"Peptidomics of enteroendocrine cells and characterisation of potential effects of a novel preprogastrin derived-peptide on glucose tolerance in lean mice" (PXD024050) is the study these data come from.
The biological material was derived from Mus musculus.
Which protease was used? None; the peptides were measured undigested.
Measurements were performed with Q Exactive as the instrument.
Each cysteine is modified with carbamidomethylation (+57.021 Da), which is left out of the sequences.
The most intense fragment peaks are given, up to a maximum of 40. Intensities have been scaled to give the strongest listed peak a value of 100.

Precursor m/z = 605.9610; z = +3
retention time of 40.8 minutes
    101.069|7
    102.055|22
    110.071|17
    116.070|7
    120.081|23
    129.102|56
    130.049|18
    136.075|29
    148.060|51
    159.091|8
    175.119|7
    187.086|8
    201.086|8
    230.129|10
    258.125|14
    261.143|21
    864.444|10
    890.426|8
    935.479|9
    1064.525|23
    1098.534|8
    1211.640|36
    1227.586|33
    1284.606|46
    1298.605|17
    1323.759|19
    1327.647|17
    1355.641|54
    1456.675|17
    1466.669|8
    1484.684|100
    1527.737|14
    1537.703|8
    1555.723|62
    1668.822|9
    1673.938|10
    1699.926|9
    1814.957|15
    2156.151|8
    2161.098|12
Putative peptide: AWGKIGGHGAEYGAEALE
Reliability: weak
Could also be: AWGKVGGHAAEYGAEALE (weak)
Another sequence also explains some of the peaks.
Precursor neutral mass: 1814.861 Da
Explained peaks, taking the likeliest candidate:
- b15, 1484.68
- b16, 1555.72
- b14, 1355.64
- y1, 148.06
- b13, 1284.61
- b12, 1227.59
- Y immonium, 136.08
- b11, 1064.53
- E immonium, 102.06
- y2, 261.14
- y1-H2O, 130.05
- H immonium, 110.07
- a14, 1327.65
- b2, 258.13
- a2, 230.13
- b9, 864.44
- b10, 935.48
- b15-H2O, 1466.67
- int(AE), 201.09
- b16-H2O, 1537.70
- W immonium, 159.09